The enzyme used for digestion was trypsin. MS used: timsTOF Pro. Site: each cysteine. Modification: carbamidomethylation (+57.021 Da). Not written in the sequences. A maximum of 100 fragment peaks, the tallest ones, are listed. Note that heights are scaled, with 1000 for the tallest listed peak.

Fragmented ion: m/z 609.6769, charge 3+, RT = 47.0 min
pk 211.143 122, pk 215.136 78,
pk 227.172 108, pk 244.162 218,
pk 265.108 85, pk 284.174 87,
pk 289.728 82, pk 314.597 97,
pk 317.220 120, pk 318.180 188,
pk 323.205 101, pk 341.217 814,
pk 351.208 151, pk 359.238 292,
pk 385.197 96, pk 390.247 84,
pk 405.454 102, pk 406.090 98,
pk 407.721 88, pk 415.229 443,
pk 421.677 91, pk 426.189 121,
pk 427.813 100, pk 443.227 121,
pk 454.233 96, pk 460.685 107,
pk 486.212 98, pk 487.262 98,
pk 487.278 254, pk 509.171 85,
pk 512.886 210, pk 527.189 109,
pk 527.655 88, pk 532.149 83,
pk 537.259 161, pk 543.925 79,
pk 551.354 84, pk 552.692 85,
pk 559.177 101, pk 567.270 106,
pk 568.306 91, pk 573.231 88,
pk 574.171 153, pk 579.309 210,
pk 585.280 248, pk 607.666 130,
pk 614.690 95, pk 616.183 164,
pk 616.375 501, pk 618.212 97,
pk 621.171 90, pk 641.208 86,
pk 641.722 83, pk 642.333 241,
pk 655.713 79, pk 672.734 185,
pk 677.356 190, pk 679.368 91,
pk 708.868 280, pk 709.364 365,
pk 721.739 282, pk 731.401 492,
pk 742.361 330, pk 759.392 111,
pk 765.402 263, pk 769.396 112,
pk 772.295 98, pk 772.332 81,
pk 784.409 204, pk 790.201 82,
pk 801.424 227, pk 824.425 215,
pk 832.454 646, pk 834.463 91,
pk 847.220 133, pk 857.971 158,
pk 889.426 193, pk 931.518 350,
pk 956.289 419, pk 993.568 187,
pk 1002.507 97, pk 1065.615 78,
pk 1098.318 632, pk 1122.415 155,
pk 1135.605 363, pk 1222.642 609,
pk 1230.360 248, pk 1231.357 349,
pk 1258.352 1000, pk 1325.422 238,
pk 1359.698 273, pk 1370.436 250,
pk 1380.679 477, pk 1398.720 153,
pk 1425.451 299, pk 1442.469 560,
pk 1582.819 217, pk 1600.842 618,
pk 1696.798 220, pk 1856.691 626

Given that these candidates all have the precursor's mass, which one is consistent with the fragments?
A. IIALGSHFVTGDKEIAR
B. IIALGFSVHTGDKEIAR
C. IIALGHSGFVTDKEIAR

C, that is, IIALGHSGFVTDKEIAR.

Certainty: high, 99%
Ions assigned: 832.454 (y7) | 1600.842 (y15) | 1222.642 (y11) | 616.375 (y5) | 731.401 (y6) | 709.364 (y13 2+ isotope) | 1135.605 (y10) | 931.518 (y8) | 359.238 (y3) | 708.868 (y13 2+) | 1359.698 (y12) | 765.402 (y14 2+) | 1582.819 (y15-H2O) | 227.172 (b2) | 568.306 (y10 2+) | 407.721 (y7-H2O 2+)